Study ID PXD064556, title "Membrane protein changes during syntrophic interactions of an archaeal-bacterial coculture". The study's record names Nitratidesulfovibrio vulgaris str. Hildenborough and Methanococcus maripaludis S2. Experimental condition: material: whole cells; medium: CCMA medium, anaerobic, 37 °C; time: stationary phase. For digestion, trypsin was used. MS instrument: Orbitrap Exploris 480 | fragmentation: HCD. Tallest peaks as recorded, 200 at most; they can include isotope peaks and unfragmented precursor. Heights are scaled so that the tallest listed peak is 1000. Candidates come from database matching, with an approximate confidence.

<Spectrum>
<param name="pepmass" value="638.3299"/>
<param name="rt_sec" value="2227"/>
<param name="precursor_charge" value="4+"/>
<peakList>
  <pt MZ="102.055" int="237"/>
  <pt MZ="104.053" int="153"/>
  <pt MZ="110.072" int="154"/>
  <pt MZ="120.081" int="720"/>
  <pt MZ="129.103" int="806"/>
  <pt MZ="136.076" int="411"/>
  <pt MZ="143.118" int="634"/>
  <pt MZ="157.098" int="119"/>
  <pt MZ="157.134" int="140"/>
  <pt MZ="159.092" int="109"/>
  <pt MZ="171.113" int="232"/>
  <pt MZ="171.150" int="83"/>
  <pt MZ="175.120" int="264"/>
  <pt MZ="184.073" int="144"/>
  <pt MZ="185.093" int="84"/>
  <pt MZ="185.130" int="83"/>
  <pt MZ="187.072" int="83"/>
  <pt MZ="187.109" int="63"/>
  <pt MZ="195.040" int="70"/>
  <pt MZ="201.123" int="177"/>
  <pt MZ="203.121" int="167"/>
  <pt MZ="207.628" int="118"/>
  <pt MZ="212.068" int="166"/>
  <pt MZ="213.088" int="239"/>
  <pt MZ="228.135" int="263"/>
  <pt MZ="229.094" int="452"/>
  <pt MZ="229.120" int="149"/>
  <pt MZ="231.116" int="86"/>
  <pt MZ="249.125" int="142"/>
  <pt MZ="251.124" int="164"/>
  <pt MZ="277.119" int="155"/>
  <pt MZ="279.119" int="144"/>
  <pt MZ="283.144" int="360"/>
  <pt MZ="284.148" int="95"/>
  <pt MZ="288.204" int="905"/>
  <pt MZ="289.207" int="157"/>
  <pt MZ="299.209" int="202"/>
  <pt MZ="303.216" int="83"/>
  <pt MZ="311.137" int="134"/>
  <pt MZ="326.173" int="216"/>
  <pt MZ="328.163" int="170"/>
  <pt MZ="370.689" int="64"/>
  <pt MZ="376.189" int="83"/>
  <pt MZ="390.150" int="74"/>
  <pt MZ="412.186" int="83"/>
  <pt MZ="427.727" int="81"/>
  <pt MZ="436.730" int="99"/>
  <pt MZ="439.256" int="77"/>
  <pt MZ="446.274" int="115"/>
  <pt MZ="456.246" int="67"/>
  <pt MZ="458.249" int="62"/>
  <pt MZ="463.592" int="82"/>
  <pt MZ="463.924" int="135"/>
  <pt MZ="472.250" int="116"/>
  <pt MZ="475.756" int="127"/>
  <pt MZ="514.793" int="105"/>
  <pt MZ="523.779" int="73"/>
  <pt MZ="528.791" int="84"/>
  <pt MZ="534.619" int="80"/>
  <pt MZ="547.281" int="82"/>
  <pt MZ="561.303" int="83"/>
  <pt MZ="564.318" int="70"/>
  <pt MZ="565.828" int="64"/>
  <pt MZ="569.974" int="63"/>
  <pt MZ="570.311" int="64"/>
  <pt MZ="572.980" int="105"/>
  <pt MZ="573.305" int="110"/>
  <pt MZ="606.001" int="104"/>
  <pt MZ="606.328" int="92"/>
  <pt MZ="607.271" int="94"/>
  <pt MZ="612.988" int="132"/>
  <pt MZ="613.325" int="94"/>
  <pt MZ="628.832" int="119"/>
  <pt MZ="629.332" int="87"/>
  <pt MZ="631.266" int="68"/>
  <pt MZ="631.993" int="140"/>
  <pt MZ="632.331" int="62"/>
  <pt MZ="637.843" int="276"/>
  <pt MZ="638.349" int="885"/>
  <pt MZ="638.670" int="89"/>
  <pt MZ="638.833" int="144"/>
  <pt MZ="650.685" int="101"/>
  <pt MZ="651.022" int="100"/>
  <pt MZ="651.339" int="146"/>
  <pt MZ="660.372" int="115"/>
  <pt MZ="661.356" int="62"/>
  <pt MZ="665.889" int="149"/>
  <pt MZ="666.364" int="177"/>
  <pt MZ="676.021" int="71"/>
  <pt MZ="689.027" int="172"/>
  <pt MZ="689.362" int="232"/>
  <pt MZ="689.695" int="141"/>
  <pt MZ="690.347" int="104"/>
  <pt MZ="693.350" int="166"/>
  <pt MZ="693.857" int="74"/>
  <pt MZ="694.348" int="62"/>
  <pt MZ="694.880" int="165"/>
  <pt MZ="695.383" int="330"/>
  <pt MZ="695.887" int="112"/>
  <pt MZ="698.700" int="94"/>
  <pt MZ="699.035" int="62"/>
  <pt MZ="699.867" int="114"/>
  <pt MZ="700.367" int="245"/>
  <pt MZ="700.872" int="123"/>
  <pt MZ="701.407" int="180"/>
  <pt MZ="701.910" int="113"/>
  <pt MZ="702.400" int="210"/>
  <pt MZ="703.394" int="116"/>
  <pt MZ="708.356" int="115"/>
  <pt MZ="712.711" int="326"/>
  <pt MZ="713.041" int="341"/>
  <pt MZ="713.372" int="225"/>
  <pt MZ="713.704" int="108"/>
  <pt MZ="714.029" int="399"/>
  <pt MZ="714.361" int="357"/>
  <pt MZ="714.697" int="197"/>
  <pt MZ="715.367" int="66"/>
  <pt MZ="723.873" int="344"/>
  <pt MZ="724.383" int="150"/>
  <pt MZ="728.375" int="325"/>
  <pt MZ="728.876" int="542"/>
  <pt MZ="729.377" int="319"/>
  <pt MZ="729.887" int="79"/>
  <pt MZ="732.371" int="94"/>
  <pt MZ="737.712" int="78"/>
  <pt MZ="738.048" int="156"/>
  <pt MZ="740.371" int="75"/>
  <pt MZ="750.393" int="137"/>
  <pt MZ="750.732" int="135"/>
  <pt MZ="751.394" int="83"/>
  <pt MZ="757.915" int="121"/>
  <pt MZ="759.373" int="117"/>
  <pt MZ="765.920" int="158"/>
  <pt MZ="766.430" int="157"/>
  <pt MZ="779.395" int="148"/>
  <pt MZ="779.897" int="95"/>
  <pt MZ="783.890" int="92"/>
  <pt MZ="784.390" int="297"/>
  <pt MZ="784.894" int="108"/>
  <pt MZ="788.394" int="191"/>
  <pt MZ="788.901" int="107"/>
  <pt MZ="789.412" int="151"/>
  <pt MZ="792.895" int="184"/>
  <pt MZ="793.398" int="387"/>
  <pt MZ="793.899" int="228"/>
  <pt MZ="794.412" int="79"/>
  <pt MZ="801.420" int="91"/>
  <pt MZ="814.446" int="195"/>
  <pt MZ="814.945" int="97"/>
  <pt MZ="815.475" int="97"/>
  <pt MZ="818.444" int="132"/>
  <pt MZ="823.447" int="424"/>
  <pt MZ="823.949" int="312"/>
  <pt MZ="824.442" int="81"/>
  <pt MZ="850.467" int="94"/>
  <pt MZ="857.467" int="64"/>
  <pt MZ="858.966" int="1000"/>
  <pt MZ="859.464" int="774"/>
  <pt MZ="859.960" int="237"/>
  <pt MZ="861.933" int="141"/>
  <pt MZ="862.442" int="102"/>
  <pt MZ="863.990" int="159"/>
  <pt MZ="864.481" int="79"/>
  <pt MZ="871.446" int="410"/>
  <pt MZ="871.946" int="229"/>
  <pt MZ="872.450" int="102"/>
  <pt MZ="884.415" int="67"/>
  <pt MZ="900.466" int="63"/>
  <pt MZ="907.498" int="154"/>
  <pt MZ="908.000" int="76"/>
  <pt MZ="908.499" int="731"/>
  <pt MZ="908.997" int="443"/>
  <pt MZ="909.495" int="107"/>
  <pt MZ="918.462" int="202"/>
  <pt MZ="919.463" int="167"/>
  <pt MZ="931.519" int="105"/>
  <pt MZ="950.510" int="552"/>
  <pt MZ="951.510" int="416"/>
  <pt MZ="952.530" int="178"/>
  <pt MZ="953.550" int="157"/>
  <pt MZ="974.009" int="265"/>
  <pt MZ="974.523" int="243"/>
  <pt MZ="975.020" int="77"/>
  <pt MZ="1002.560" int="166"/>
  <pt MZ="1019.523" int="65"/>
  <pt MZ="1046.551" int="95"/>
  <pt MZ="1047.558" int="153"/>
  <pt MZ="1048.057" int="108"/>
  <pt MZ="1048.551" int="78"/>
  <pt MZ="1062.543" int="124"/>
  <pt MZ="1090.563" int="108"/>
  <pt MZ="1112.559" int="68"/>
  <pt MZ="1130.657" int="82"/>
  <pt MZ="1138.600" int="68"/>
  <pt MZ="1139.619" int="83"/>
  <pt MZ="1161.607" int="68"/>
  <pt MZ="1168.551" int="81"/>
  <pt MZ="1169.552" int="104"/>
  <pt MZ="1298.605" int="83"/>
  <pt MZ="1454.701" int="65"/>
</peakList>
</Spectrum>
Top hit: NNVEFMVADEASLKALKEDLASR (confidence 0.99)
Formula: C109H180N30O38S
Calculated monoisotopic mass: 2549.2796 Da
Precursor error: +4.3 ppm
Bond coverage: 18 of 22
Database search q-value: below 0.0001
Organism: Nitratidesulfovibrio vulgaris
Observed mass: 2549.290 Da
Interpreted peaks:
mz,ion
102.055,imm(E)
104.053,imm(M)
120.081,imm(F)
175.120,y1
212.068,b2-NH3
229.094,b2
311.137,b3-NH3
328.163,b3
376.189,internal VEF
446.274,y4
561.303,y5
565.828,y10(2+)
572.980,y16(3+)
606.001,y17(3+)
665.889,y12(2+)
690.347,y6
698.700,y19(3+)
699.035,y19(3+) M+1
701.407,y13(2+)
701.910,y13(2+) M+1
765.920,y14(2+)
801.420,y7-NH3
814.446,y15-H2O(2+)
814.945,y15-H2O(2+) M+1
818.444,y7
823.447,y15(2+)
823.949,y15(2+) M+1
858.966,y16(2+)
859.464,y16(2+) M+1
859.960,y16(2+) M+2
908.499,y17(2+)
908.997,y17(2+) M+1
909.495,y17(2+) M+2
931.519,y8
974.009,y18(2+)
1002.560,y9
1047.558,y19(2+)
1048.057,y19(2+) M+1
1048.551,y19(2+) M+2
1130.657,y10
1161.607,y21(2+)